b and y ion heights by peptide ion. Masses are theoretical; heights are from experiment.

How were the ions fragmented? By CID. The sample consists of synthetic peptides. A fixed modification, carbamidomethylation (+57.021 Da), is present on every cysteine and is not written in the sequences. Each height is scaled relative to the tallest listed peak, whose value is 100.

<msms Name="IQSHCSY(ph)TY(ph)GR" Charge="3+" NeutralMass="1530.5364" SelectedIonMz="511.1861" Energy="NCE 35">
<moz>175.119 232.140 242.150 288.613 313.639 329.182 357.155 410.127 453.643 466.241 475.170 478.670 529.194 533.659 576.218 602.188 626.271 645.704 650.709 679.220 709.733 713.304 819.247 906.279</moz>
<h>4 2 13 4 2 2 2 4 9 6 29 47 2 9 19 7 3 100 2 5 6 3 5 3</h>
<ion>"y1" "y2" "b2" "y4 2+" "b5 2+" "b3" "b6 2+" "y5 2+" "y6 2+" "b4" "y3" "b7 2+" "b8 2+" "y7 2+" "y4" "y8 2+" "b5" "y9 2+" "b9 2+" "b10 2+" "y10 2+" "b6" "y5" "y6"</ion>
</msms>

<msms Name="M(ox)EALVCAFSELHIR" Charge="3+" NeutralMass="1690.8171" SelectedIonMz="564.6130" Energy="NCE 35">
<moz>175.119 213.135 269.677 277.085 288.203 348.122 377.714 425.262 451.248 461.206 486.767 538.346 616.316 667.389 672.858 702.818 708.377 720.305 754.421 759.360 772.898 791.343 901.489 972.526 1132.557</moz>
<h>1 4 4 18 6 20 6 24 14 11 12 13 47 10 63 4 100 1 18 2 22 8 11 5 1</h>
<ion>"y1" "y3 2+" "y4 2+" "b2" "y2" "b3" "y6 2+" "y3" "y7 2+" "b4" "y8 2+" "y4" "y10 2+" "y5" "y11 2+" "b12 2+" "y12 2+" "b6" "y6" "b13 2+" "y13 2+" "b7" "y7" "y8" "y9"</ion>
</msms>

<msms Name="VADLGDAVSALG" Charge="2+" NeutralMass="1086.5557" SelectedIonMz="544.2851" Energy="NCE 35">
<moz>189.123 286.140 347.193 399.224 446.261 456.245 517.298 571.272 632.325 642.309 689.346 741.378 802.430 828.410 899.447</moz>
<h>17 4 38 8 25 12 38 25 4 17 8 75 4 8 100</h>
<ion>"y2" "b3" "y4" "b4" "y5" "b5" "y6" "b6" "y7" "b7" "y8" "b8" "y9" "b9" "b10"</ion>
</msms>